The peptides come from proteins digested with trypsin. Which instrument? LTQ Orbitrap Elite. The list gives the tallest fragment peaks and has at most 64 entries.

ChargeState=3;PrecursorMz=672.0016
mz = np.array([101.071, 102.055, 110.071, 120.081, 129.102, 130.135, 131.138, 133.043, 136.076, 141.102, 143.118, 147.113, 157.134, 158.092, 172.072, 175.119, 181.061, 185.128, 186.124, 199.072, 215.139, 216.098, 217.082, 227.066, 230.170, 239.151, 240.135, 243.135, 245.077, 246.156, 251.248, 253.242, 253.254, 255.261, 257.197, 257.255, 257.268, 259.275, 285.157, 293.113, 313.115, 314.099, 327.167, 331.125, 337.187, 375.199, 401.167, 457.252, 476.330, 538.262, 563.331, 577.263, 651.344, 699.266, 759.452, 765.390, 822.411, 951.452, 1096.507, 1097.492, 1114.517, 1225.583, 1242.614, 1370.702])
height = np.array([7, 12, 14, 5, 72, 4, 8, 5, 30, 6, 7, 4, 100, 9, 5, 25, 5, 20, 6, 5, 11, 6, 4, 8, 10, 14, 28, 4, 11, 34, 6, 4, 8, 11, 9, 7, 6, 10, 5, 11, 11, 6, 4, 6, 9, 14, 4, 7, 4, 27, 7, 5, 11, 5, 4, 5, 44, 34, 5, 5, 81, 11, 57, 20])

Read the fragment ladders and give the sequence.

The precursor ion at m/z 672.0016 carries charge 3+, so its neutral mass is 2012.983 Da.

y-ion series, C-terminus onward, starting at 19.018 (water plus a proton):
y1 175.119: +156.101 = R
y2 246.156: +71.037 = A
y3 375.199: +129.043 = E
y4 538.262: +163.063 = Y
y5 651.344: +113.082 = L/I
y6 765.390: +114.046 = N
y7 822.411: +57.021 = G
y8 951.452: +129.041 = E
y9 1114.517: +163.065 = Y
y10 1242.614: +128.097 = K
y11 1370.702: +128.088 = K
What is left from the last y ion to MH+: 643.29 = an open gap

Together the steps give (643.29 Da)KKYEGNLYEAR, with each open stretch written as its mass. L = Leu or Ile.

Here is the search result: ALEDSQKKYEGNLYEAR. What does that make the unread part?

Gap 643.29 -> ALEDSQ (643.281)
Total: 2012.980 Da calculated, 2012.983 Da from the precursor.

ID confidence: secure, 99%
Peaks accounted for: 101.071 is immonium Q; 102.055 is immonium E; 136.076 is immonium Y; 157.134 is a2; 158.092 is y1-NH3; 172.072 is internal GN; 175.119 is y1; 185.128 is b2; 215.139 is internal LE-CO; 216.098 is internal SQ; 217.082 is internal ED-CO; 227.066 is internal ED-H2O; 243.135 is internal LE; 245.077 is internal ED; 246.156 is y2; 257.197 is internal KK; 285.157 is internal GNL; 293.113 is internal YE; 313.115 is internal DSQ-H2O; 331.125 is internal DSQ; 375.199 is y3; 538.262 is y4; 651.344 is y5; 765.390 is y6; 822.411 is y7; 951.452 is y8; 1096.507 is y9-H2O; 1097.492 is y9-NH3; 1114.517 is y9; 1225.583 is y10-NH3; 1242.614 is y10; 1370.702 is y11